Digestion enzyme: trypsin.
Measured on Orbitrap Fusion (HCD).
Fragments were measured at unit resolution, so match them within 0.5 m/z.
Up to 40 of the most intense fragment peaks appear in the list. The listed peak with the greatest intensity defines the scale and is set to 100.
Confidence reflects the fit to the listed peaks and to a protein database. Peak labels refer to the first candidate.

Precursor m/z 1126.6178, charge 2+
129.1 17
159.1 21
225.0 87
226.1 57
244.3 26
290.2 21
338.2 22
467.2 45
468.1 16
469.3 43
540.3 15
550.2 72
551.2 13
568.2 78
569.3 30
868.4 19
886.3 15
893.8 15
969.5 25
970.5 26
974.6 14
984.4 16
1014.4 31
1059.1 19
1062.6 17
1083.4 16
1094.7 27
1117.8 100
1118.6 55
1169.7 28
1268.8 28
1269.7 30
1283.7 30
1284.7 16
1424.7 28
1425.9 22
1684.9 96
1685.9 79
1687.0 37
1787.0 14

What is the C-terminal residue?
Residue: lysine (K).

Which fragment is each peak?
129.1: y1-18, 225.0: b2, 244.3: y2, 338.2: b3, 467.2: b4, 468.1: b4 isotope, 469.3: y4, 540.3: a5, 550.2: b5-18, 551.2: b5-18 isotope, 568.2: b5, 569.3: b5 isotope, 868.4: y8 or b8-17, 893.8: y17^2, 969.5: y9, 984.4: b9, 1014.4: y19^2, 1117.8: prec-18^2, 1169.7: y11, 1268.8: y12, 1283.7: b12, 1284.7: b12 isotope, 1424.7: y14, 1425.9: y14 isotope, 1684.9: y16, 1685.9: y16 isotope

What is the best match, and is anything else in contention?
HSIETPYGVVTVTIQGTPKPK (confidence 99%)